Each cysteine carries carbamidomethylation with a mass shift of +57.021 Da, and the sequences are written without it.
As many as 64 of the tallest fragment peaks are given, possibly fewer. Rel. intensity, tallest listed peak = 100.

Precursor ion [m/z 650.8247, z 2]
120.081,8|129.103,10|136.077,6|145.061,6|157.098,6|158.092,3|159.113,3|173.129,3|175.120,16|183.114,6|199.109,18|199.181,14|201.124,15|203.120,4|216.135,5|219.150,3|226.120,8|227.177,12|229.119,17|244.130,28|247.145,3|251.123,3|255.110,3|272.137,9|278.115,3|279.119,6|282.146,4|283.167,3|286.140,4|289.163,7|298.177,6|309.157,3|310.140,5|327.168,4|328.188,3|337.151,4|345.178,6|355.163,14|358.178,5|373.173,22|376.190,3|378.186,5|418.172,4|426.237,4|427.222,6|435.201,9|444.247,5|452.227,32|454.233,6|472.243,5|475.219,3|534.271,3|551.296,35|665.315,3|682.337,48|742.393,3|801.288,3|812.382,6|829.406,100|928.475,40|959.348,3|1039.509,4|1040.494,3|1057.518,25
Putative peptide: SGVEVFMVYNR
P(correct): 0.99
Not ruled out: none
Modifications: none | Theoretical neutral mass: 1299.6282 Da | Precursor mass error: +5.1 ppm | Protein's organism: Homo sapiens | Neutral mass: 1299.635 Da | Order not fixed by the main ion series: S1-G2
Peak labels: 120.08 is F immonium; 129.10 is internal GV-CO; 136.08 is Y immonium; 145.06 is b(2); 157.10 is internal GV; 158.09 is y(1)-NH3; 175.12 is y(1); 201.12 is internal VE-CO; 216.14 is a(3); 219.15 is internal VF-CO; 226.12 is b(3)-H2O; 229.12 is internal VE; 244.13 is b(3); 247.15 is internal VF; 251.12 is internal FM-CO; 272.14 is y(2)-NH3; 278.12 is internal YN; 279.12 is internal FM; 286.14 is internal GVE; 289.16 is y(2); 328.19 is internal VEV; 345.18 is a(4); 355.16 is b(4)-H2O; 358.18 is internal EVF-H2O; 373.17 is b(4); 376.19 is internal EVF; 378.19 is internal VFM; 435.20 is y(3)-NH3; 444.25 is a(5); 452.23 is y(3); 454.23 is b(5)-H2O; 472.24 is b(5); 534.27 is y(4)-NH3; 551.30 is y(4); 665.32 is y(5)-NH3; 682.34 is y(5); 812.38 is y(6)-NH3; 829.41 is y(6); 928.48 is y(7); 1039.51 is y(8)-H2O; 1040.49 is y(8)-NH3; 1057.52 is y(8)

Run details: Species sampled: Homo sapiens. How were the ions fragmented? By HCD.